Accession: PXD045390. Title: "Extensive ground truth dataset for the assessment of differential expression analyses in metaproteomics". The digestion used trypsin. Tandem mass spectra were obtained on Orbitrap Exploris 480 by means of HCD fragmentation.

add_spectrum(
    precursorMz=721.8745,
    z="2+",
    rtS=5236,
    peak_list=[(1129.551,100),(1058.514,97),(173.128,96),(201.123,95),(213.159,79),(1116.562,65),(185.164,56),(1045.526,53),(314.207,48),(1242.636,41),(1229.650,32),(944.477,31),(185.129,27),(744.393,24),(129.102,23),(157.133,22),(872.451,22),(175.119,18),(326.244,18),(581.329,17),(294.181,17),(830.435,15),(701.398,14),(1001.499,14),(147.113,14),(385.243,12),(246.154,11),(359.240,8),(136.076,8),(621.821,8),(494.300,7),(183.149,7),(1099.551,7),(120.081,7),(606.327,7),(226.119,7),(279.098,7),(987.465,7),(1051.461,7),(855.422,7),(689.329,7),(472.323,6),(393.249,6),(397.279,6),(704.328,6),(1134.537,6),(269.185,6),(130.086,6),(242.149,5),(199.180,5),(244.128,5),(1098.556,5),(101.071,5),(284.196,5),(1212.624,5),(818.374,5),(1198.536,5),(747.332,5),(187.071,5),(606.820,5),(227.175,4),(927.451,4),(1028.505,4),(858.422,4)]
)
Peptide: SIIAGEQYSTVFK
ID confidence: 0.90
PTMs: none
Formula: C66H103N15O21
Explained intensity: 58%
Residues whose order the peaks leave open: S1-I2
Fragment matches: 101.071 -> Imm-Q, 120.081 -> Imm-F, 129.102 -> y(1)-H2O, 130.086 -> y(1)-NH3, 136.076 -> Imm-Y, 147.113 -> y(1), 157.133 -> internal IA-CO, 173.128 -> a(2), 185.129 -> internal IA, 187.071 -> internal GE, 199.180 -> internal II-CO, 201.123 -> b(2), 227.175 -> internal II, 242.149 -> internal IAG, 294.181 -> y(2), 314.207 -> b(3), 385.243 -> b(4), 393.249 -> y(3), 494.300 -> y(4), 581.329 -> y(5), 621.821 -> y(11)(2+), 744.393 -> y(6), 855.422 -> y(7)-NH3, 872.451 -> y(7), 1001.499 -> y(8), 1058.514 -> y(9), 1129.551 -> y(10), 1242.636 -> y(11)
Likely also present: LVIATNENDILAR, charge 2, m/z 721.40; its peaks: 175.119 -> y(1), 213.159 -> b(2), 246.154 -> y(2), 326.244 -> b(3), 359.240 -> y(3), 397.279 -> b(4), 472.323 -> y(4), 830.435 -> y(7), 944.477 -> y(8), 1045.526 -> y(9), 1116.562 -> y(10), 1229.650 -> y(11)